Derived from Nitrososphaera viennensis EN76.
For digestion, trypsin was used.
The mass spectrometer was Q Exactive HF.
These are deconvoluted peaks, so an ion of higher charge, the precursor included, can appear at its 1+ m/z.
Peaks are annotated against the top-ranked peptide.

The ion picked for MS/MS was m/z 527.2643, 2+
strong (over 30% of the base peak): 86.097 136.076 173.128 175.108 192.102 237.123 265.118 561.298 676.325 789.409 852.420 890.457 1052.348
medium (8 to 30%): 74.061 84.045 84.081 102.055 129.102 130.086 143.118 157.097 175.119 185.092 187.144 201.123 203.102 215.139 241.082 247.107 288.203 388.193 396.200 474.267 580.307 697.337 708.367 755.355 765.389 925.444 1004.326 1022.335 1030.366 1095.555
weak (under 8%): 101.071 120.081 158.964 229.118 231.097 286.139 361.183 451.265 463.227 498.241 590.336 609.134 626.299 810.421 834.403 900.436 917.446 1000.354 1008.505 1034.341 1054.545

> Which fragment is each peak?
y1 = 175.119, y2 = 288.203, y4 = 474.267, y5 = 561.298, y6 = 676.325, y7 = 789.409, y8 = 890.457, b2 = 265.118, b2-H2O = 247.107, a2 = 237.123, internal TL-CO = 187.144, internal LD-CO = 201.123, internal TL = 215.139, internal LD = 229.118, imm. T = 74.061, imm. E-H2O = 84.045, imm. L/I = 86.097, imm. E = 102.055, imm. Y = 136.076

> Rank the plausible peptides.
{"YTLDSGEIR": "99%"}

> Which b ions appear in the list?
b2.